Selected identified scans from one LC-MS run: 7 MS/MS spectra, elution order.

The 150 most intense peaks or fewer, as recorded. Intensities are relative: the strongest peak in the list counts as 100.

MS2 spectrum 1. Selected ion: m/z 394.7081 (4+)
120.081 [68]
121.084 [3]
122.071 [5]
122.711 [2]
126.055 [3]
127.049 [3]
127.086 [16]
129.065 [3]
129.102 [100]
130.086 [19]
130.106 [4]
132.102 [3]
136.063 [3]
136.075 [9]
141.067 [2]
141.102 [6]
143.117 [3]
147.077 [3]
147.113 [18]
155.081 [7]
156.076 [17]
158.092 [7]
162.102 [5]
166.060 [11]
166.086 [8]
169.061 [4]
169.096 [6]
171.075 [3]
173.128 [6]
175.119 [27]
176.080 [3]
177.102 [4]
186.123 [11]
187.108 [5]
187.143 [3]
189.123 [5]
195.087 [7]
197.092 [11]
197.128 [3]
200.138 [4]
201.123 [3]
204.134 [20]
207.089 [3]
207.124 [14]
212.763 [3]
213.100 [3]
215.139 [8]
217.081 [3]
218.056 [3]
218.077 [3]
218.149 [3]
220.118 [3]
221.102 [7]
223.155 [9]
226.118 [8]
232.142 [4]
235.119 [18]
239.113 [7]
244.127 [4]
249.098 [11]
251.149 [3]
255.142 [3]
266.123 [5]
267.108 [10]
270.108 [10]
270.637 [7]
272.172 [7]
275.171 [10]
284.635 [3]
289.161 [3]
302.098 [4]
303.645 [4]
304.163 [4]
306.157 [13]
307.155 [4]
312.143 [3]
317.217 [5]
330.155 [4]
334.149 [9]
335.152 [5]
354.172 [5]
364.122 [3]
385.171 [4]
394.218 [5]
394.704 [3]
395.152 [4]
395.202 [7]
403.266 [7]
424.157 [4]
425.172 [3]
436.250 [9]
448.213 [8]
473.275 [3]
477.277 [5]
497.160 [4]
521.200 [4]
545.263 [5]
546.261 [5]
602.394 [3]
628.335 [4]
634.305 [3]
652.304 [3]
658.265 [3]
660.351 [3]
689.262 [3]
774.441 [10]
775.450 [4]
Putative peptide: GKDEGFAPGDAKKGAK
Confidence: 0.99
Chemical formula: C68H110N20O23
Error: -1.3 ppm
Share of listed intensity explained: 38%
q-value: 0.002
Fragment matches: y1-H2O+ (129.10), imm. F (120.08), y1-NH3+ (130.09), y1+ (147.11), b2+ (186.12), y3+ (275.17), y8+ (774.44), int. PGD (270.11), y9++ (436.25), int. APG (226.12), y4+ (403.27), b2-NH3+ (169.10), int. DEG (302.10), y2-H2O+ (200.14), y1-H2O+ M+1 (130.11), y8+ M+1 (775.45), y2-NH3+ (201.12), imm. F M+1 (121.08), y6+ (602.39), b4-NH3++ (207.09), y2+ (218.15)

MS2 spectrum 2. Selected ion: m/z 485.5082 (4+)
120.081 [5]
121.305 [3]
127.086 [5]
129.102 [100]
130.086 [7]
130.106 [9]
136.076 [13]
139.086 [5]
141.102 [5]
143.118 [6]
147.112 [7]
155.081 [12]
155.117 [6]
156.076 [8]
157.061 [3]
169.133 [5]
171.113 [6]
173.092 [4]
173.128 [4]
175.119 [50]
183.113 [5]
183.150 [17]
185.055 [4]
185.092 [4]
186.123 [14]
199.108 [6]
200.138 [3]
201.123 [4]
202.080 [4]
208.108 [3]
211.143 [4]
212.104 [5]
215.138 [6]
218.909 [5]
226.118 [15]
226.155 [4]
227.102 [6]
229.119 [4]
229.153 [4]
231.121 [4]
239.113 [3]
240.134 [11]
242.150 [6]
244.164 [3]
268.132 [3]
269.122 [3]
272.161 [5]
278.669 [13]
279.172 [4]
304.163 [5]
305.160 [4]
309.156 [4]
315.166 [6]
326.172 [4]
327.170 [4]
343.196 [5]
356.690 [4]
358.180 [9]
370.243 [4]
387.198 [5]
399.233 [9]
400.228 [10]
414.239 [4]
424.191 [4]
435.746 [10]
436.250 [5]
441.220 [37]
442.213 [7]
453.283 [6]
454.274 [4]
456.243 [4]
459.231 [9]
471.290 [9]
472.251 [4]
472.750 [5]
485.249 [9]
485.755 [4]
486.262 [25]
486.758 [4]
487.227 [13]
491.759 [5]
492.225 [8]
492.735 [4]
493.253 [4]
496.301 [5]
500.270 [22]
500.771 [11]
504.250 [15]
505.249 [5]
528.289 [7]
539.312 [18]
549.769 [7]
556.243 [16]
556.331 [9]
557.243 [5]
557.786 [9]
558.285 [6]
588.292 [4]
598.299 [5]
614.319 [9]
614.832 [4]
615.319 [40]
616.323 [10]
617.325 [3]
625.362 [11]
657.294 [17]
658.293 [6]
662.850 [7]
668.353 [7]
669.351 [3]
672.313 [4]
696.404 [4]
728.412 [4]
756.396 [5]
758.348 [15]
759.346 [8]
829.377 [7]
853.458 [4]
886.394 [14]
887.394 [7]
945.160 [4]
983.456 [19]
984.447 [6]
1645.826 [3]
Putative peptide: SNREKPLDEGKEPQRR
Confidence: 0.99
Chemical formula: C79H135N29O28
Error: +0.3 ppm
Share of listed intensity explained: 30%
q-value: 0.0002
Fragment matches: y1+ (175.12), b5+ (615.32), y8++ (500.27), y4-NH3+ (539.31), b4+ (487.23), y4++ (278.67), y8++ M+1 (500.77), b5+ M+1 (616.32), y7++ (435.75), a4+ (459.23), y4+ (556.33), y10++ (614.32), b3+ (358.18), y9++ (557.79), y11++ (662.85), int. NREK (528.29), y5-NH3+ (668.35), y9++ M+1 (558.29), int. EGK (315.17), b5-NH3+ (598.30), y5++ (343.20), y8-NH3++ (491.76), y7++ M+1 (436.25), y7-NH3+ (853.46), int. PLD (326.17), b2-NH3+ (185.06), b6++ (356.69), b2+ (202.08), y4++ M+1 (279.17), b5+ M+2 (617.33), y5-NH3+ M+1 (669.35)

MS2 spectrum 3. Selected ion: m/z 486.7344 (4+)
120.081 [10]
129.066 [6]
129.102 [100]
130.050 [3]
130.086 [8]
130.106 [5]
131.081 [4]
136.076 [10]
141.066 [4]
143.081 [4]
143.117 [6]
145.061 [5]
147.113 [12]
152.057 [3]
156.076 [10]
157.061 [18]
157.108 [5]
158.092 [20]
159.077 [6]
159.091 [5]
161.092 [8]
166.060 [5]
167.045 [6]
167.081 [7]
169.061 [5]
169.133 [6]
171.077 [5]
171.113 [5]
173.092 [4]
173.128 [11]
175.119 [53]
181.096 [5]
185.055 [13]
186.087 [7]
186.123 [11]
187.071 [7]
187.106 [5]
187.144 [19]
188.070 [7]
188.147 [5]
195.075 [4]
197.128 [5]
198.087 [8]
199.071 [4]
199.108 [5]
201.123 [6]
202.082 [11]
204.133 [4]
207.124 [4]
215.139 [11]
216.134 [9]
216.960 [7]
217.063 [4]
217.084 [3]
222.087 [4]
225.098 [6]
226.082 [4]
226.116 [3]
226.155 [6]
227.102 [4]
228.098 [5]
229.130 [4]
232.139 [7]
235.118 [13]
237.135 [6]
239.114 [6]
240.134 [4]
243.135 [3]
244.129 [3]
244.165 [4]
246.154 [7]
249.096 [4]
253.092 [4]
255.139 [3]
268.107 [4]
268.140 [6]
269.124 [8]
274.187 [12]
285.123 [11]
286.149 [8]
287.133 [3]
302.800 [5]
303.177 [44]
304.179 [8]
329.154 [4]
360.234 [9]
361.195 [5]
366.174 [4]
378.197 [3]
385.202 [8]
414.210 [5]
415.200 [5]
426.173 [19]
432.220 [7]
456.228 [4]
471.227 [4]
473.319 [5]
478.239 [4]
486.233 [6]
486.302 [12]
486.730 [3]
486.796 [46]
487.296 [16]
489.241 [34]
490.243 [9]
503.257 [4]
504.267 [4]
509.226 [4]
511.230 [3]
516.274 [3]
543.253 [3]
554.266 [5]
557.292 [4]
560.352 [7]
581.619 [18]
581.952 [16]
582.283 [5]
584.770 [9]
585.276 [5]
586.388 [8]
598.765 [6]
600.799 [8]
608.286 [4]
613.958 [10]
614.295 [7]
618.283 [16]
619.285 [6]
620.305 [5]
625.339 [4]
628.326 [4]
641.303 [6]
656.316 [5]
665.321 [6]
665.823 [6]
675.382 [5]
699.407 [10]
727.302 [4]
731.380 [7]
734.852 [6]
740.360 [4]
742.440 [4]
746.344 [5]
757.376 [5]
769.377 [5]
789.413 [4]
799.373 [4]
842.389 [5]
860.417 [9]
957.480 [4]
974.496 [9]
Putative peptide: SNGAERESPREIEGEGAR
Confidence: 0.99
Chemical formula: C76H126N28O32
Error: -0.4 ppm
Share of listed intensity explained: 29%
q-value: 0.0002
Fragment matches: y1+ (175.12), y3+ (303.18), y5+ (489.24), y1-NH3+ (158.09), y16+++ (581.62), y16+++ M+1 (581.95), y6+ (618.28), b2-NH3+ (185.06), b2+ (202.08), y8+ (860.42), y5+ M+1 (490.24), y3+ M+1 (304.18), y11++ (600.80), y3-NH3+ (286.15), y2+ (246.15), y4+ (432.22), y12++ (665.32), int. AERE (486.23), y12++ M+1 (665.82), y6+ M+1 (619.29), y13-NH3++ (734.85), b11-NH3++ (598.77), y12-H2O++ (656.32), y1-H2O+ (157.11), y16+++ M+2 (582.28), y4-H2O+ (414.21), y5-H2O+ (471.23), b7-NH3+ (727.30), y14-NH3++ (799.37), y10++ (557.29), y2-NH3+ (229.13)
Further peaks fit a co-eluting peptide: TSGLKNANDSLKGR/3 at m/z 487.60, with y2+ (232.14), y3+ (360.23), y4+ (473.32), y5+ (560.35), y6+ (675.38), y9+ (974.50)

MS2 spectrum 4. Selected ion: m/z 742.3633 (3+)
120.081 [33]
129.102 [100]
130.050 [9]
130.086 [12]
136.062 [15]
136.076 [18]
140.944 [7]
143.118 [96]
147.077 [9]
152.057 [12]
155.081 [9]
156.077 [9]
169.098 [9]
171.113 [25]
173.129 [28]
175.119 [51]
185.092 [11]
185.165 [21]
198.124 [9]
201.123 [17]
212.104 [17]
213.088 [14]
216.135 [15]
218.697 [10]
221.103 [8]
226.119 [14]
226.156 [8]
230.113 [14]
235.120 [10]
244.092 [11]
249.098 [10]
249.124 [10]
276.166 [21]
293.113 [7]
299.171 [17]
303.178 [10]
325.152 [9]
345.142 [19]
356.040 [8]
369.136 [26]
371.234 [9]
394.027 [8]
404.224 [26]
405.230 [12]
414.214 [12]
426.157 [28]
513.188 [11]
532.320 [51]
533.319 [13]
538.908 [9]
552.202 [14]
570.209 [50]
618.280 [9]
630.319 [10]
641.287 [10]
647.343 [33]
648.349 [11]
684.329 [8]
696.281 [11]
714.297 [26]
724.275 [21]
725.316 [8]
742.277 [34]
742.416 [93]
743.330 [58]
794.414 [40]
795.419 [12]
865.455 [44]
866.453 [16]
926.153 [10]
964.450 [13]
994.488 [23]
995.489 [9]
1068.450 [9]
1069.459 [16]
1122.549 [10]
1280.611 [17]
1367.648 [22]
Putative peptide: GLQTDQSKSGTQEAFDKTQR
Confidence: 0.99
Chemical formula: C91H149N29O36
Error: -1.8 ppm
Share of listed intensity explained: 39%
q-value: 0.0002
Fragment matches: a2+ (143.12), y1+ (175.12), y4+ (532.32), y7+ (865.46), y6+ (794.41), imm. F (120.08), y5+ (647.34), y3+ (404.22), b2+ (171.11), y8+ (994.49), y12+ (1367.65), int. QTD (345.14), b3+ (299.17), y11+ (1280.61), y7+ M+1 (866.45), y4+ M+1 (533.32), y6+ M+1 (795.42), y3+ M+1 (405.23), y5+ M+1 (648.35), y2+ (303.18), y9+ (1122.55), y5-NH3+ (630.32), y8+ M+1 (995.49), y12++ (684.33)

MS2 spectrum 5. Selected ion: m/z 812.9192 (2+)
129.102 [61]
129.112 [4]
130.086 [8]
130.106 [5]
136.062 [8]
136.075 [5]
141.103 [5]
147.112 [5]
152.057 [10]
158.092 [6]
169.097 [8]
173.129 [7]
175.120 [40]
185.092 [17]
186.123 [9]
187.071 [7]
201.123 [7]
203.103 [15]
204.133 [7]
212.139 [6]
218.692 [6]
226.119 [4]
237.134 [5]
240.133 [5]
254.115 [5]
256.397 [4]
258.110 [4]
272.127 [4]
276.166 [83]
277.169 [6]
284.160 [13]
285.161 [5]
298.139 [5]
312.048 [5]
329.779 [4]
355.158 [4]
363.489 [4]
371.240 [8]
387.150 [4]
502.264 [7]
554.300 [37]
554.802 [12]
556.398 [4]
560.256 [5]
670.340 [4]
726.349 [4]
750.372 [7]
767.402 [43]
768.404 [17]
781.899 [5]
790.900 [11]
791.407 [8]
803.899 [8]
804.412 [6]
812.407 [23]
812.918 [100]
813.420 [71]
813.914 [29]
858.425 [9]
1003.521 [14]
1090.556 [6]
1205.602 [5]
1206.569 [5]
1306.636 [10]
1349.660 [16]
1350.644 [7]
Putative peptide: TTVTDSPRPPAPETR
Confidence: 0.99
Chemical formula: C68H113N21O25
Error: +1.4 ppm
Share of listed intensity explained: 67%
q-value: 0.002
Fragment matches: precursor++ (812.92), y2+ (276.17), precursor++ M+1 (813.42), y7+ (767.40), y1+ (175.12), y10++ (554.30), b2-H2O+ (185.09), y7+ M+1 (768.40), b13+ (1349.66), b2+ (203.10), y9-NH3+ (1003.52), b3-H2O+ (284.16), y10++ M+1 (554.80), y12-NH3+ (1306.64), b8+ (858.43), int. PA (169.10), precursor-H2O++ (803.90), int. TV-CO (173.13), y4+ (502.26), y7-NH3+ (750.37), int. TV (201.12), y2+ M+1 (277.17), y10-NH3+ (1090.56), precursor-NH3++ (804.41), y1-NH3+ (158.09), int. PA-CO (141.10), y11-NH3+ (1205.60), b3-H2O+ M+1 (285.16), int. APE (298.14), y6+ (670.34), imm. R (129.11)

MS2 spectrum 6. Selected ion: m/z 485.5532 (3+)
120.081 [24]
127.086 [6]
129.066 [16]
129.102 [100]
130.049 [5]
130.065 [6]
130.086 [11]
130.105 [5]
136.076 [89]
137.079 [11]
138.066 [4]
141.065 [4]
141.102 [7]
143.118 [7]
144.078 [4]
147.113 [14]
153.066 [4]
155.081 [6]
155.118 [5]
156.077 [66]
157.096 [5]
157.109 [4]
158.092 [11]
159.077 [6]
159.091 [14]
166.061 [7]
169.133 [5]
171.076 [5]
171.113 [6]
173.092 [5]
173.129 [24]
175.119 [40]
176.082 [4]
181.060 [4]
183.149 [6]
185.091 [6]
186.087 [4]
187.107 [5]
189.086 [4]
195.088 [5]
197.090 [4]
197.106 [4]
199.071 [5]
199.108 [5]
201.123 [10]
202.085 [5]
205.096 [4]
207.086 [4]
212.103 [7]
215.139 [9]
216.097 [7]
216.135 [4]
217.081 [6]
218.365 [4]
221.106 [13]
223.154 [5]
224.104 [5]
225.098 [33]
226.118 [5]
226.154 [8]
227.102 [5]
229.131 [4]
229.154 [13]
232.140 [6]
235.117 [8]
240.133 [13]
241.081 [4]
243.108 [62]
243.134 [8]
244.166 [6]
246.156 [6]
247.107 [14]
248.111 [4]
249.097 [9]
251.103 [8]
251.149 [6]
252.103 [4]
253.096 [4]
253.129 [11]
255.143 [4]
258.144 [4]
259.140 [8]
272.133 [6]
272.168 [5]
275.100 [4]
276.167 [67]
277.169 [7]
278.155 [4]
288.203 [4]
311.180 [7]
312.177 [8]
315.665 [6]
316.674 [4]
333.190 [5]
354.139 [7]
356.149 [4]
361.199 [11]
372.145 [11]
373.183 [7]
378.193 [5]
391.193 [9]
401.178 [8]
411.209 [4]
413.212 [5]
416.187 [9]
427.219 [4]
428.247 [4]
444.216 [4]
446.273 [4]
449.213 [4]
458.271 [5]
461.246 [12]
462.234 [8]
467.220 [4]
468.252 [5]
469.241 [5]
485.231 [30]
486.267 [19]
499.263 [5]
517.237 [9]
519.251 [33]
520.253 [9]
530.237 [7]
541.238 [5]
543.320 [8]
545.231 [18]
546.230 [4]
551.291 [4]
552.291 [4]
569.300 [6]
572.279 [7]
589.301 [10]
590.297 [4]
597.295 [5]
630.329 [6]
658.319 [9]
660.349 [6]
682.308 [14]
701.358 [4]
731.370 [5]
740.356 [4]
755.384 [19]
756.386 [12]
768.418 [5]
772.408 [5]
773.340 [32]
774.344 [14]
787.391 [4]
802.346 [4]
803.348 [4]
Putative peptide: GSRDELDYGADTR
Confidence: 0.99
Chemical formula: C58H91N19O25
Error: -3.8 ppm
Share of listed intensity explained: 28%
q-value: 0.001
Fragment matches: imm. Y (136.08), y2+ (276.17), y1+ (175.12), y5+ (519.25), b7+ (773.34), b5+ (545.23), y6+ (682.31), b7+ M+1 (774.34), y1-NH3+ (158.09), imm. Y M+1 (137.08), y5+ M+1 (520.25), a5+ (517.24), b4+ (416.19), b6+ (658.32), y3+ (391.19), int. RDE (401.18), y4+ (462.23), y2-NH3+ (259.14), y2+ M+1 (277.17), y3-H2O+ (373.18), b5+ M+1 (546.23), y1-H2O+ (157.11), y4-H2O+ (444.22)

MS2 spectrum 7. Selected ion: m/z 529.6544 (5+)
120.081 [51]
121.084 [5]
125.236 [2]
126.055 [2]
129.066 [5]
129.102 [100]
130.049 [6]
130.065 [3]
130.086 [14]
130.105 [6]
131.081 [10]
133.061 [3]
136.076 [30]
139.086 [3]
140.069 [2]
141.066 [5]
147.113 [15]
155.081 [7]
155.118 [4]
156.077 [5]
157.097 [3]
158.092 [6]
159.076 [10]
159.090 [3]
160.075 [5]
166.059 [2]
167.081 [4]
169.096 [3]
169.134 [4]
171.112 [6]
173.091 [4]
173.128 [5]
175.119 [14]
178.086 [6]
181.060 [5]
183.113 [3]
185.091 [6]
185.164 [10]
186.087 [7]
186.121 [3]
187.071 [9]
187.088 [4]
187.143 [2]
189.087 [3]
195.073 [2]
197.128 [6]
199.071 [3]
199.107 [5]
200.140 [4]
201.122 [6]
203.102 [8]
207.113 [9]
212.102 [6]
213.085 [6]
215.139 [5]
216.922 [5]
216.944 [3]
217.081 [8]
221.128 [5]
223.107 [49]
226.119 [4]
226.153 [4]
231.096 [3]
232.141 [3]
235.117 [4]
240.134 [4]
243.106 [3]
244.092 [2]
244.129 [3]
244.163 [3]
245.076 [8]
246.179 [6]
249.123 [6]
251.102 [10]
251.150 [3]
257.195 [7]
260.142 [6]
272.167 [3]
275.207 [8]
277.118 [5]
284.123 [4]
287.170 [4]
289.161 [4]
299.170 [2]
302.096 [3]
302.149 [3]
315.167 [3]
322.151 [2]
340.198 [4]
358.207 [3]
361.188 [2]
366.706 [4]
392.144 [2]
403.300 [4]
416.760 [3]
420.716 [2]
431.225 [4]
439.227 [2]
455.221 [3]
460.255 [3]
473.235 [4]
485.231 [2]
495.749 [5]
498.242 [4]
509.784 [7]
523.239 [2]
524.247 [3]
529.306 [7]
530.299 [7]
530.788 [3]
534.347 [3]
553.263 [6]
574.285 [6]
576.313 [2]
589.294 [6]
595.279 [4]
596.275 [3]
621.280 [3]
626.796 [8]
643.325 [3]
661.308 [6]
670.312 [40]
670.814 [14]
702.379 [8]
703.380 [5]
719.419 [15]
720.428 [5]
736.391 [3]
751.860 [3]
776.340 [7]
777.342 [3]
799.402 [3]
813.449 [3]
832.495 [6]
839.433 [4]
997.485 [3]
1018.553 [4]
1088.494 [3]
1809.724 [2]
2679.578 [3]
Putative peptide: SAKADTSDQTTFEDEGEIGQMKKK
Confidence: 0.99
Chemical formula: C109H178N30O44S
Error: +0.8 ppm
Share of listed intensity explained: 35%
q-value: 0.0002
Fragment matches: y1-H2O+ (129.10), imm. F (120.08), y1+ (147.11), y6+ (719.42), y1-NH3+ (130.09), a2+ (131.08), b2+ (159.08), y2+ (275.21), b8+ (776.34), y2-H2O+ (257.20), y9++ (509.78), b7+ (661.31), y7+ (832.50), b6+ (574.29), y6+ M+1 (720.43), imm. F M+1 (121.08), b2-H2O+ (141.07), y3+ (403.30), b5+ (473.24), y9+++ (340.20), y9+ (1018.55), b3+ (287.17), int. DEG (302.10), y7++ (416.76), b4+ (358.21), b8+ M+1 (777.34), b11-H2O+ (1088.49), b5-H2O+ (455.22), y4+ (534.35), int. KAD (315.17), int. IGQ (299.17), b7-H2O++ (322.15), int. FED (392.14)

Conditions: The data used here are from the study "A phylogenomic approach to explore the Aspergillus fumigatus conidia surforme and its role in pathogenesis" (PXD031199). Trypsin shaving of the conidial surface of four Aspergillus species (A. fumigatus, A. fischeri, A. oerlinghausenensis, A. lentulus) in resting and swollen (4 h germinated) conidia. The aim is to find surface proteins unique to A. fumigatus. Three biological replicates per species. The protease used was trypsin. Instrument = Q Exactive HF.